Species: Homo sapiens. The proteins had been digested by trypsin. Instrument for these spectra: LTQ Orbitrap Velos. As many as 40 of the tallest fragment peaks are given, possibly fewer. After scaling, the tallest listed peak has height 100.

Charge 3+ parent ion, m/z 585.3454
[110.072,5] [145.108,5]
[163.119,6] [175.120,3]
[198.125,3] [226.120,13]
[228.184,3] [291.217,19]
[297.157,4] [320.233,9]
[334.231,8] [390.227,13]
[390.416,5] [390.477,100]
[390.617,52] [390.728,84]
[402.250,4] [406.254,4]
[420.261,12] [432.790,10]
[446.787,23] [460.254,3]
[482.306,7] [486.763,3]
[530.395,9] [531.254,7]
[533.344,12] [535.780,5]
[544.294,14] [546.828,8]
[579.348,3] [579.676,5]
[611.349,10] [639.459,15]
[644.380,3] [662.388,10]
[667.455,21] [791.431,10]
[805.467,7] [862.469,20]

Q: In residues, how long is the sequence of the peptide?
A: 11 residues in total.

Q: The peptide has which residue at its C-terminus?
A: Lysine (K)

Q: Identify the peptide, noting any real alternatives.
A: [iTRAQ4plex]-LK[iTRAQ4plex]HPQAEEIEK[iTRAQ4plex]
ID confidence: confident

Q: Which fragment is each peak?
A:
  110.07 H immonium
  198.13 internal-PQ-CO
  226.12 internal-PQ
  291.22 y1
  297.16 internal-PQA
  334.23 b3++
  402.25 y2-H2O
  420.26 y2
  446.79 b5++
  482.31 b6++
  486.76 y7-H2O++
  530.40 b2
  533.34 y3
  535.78 y8-NH3++
  544.29 y8++
  546.83 b7++
  579.35 parent-H2O+++
  579.68 parent-NH3+++
  611.35 b8++
  639.46 a3
  644.38 y4-H2O
  662.39 y4
  667.46 b3
  791.43 y5
  862.47 y6

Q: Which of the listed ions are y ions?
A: y1, y2, y3, y4, y5, y6 and y8.

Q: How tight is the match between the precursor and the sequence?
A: Using the theoretical m/z of 585.3439, one obtains an error of +2.5 ppm.

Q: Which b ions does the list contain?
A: b2, b3, b5, b6, b7 and b8.

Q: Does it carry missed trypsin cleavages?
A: 1: after K2.